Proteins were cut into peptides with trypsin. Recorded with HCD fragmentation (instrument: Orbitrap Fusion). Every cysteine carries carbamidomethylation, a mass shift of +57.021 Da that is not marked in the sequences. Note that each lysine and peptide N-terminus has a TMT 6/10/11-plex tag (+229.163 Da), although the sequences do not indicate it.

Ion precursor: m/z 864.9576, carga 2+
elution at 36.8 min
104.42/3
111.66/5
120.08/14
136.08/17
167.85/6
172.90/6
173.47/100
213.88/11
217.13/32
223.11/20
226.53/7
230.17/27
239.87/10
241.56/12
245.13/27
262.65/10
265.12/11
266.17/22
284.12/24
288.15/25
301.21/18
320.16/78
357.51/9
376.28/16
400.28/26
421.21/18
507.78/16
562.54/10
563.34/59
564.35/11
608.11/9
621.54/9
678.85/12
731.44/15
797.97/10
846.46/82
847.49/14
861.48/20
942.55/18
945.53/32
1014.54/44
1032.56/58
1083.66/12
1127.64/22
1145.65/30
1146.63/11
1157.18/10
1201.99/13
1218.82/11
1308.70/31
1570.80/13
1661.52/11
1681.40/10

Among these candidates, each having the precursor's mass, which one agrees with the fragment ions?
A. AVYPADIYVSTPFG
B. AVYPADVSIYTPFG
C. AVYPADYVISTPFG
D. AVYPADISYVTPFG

(B)

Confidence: 99%
What each peak is: {"846.46": "b6", "320.16": "y3", "563.34": "b3", "1032.56": "b8", "1014.54": "b8-H2O", "945.53": "b7", "217.13": "internal PF-CO", "1308.70": "b10", "1145.65": "b9", "230.17": "intact tag", "245.13": "internal PF", "400.28": "b2", "284.12": "internal PAD", "1127.64": "b9-H2O", "223.11": "y2", "301.21": "b1", "421.21": "y4", "136.08": "Imm-Y", "731.44": "b5", "120.08": "Imm-F", "265.12": "internal YT"}